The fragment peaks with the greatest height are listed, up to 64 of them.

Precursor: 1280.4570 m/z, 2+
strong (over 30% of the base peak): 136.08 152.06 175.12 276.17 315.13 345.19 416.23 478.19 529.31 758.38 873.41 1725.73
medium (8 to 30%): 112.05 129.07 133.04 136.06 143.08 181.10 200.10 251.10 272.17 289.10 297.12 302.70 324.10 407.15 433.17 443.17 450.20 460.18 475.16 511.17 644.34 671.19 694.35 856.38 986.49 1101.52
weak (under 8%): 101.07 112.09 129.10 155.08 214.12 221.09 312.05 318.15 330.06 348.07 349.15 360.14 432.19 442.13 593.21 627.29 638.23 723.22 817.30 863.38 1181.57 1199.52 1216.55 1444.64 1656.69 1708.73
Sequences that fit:
#1 GAADYC[+57.0215]PS[+79.9663]DNDNDIDNDLAS[+79.9663]TR at M+1 | strong, 90%
#2 GAADYC[+57.0215]PS[+79.9663]DNDNDIDNDLAST[+79.9663]R at M+1 | very weak, 5%
The fragments leave the site open.
Explained intensity: 64%; Precursor neutral mass: 2558.899 Da (M+1 peak); Order taken from the database: G1-A2, P7-N12, D13-D15, N16-D17, L18-A19
Ion assignments (top candidate):
| m/z | ion |
|---|---|
| 101.07 | a2 |
| 112.09 | imm R-17 |
| 129.07 | b2 |
| 133.04 | imm C(cam) |
| 136.08 | imm Y |
| 143.08 | int(AA) |
| 175.12 | y1 |
| 200.10 | b3 |
| 276.17 | y2 |
| 297.12 | b4-18 |
| 315.13 | b4 |
| 324.10 | int(YC[+57.0215]) |
| 345.19 | y3-98 |
| 416.23 | y4-98 |
| 443.17 | y3 |
| 450.20 | a5 |
| 460.18 | b5-18 |
| 478.19 | b5 |
| 529.31 | y5-98 |
| 627.29 | y5 |
| 638.23 | b6 |
| 644.34 | y6-98 |
| 758.38 | y7-98 |
| 856.38 | y7 |
| 873.41 | y8-98 |
| 986.49 | y9-98 |
| 1101.52 | y10-98 |
| 1199.52 | y10 |
| 1444.64 | y13-98 |

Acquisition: The sample originates from Neurospora crassa. Sample details: strain: FGSC 2489; genotype: wild type; medium: Vogel's salts, pre-grown on 2% sucrose; treatment: glucomannodextrins; dose: 2 mM; time: 2 minute; extract: IMAC phosphopeptide enrichment. Spectra from Q Exactive.